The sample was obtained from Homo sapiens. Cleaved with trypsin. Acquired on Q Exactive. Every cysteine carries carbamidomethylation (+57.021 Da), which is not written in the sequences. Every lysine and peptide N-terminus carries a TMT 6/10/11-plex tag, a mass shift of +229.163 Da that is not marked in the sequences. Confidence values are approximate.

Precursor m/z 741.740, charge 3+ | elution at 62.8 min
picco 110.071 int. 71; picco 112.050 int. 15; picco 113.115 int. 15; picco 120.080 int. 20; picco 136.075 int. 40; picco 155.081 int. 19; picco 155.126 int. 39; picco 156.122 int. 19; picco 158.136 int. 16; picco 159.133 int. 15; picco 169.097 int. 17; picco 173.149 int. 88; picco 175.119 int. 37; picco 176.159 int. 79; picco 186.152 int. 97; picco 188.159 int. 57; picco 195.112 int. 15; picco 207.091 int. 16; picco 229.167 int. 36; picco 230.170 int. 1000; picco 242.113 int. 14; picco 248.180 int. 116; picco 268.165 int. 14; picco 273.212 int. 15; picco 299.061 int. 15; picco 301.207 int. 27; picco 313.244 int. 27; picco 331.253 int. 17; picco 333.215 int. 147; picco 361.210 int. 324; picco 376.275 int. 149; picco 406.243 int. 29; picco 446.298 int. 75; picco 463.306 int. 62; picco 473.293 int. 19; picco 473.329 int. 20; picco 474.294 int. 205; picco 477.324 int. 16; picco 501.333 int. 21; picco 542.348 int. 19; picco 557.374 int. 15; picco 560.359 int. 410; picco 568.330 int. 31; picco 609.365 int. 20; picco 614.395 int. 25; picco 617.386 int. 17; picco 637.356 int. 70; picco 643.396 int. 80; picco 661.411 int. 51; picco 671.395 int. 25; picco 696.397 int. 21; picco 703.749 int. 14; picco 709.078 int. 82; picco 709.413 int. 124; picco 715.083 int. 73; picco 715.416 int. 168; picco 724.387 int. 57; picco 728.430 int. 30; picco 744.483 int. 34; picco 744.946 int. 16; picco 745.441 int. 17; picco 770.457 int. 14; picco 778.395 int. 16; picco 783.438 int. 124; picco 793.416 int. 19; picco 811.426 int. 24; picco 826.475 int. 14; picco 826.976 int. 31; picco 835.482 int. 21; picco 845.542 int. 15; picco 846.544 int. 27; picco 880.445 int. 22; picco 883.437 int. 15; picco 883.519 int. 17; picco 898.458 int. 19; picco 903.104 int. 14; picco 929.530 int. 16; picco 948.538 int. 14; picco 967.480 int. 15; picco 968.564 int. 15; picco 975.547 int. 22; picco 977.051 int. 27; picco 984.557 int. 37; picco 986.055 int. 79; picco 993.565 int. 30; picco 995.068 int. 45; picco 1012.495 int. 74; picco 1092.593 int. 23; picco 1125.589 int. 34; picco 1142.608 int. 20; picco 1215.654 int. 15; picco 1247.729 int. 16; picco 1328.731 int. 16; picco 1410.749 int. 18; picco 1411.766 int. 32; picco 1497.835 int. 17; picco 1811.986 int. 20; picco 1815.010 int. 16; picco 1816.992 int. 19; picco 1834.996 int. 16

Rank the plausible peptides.
  MIYSSSNLKT(ph)PSK - near certain

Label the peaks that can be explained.
immonium Y 136.075, cleaved tag 230.170, a1 333.215, b1 361.210, y1 376.275, a2 446.298, y2 463.306, b2 474.294, y3-H2O 542.348, y6-H3PO4++ 557.374, y3 560.359, a3 609.365, y7-H3PO4++ 614.395, b3 637.356, y4-H3PO4 643.396, a4 696.397, p-H3PO4+++ 709.078, p-H3PO4+++ M+1 709.413, b4 724.387, y10-H3PO4++ 744.946, y10-H3PO4++ M+1 745.441, b10-H3PO4++ 783.438, b5-H2O 793.416, b5 811.426, y11-H3PO4++ 826.475, b6-H2O 880.445, b6 898.458, b7 1012.495, b8 1125.589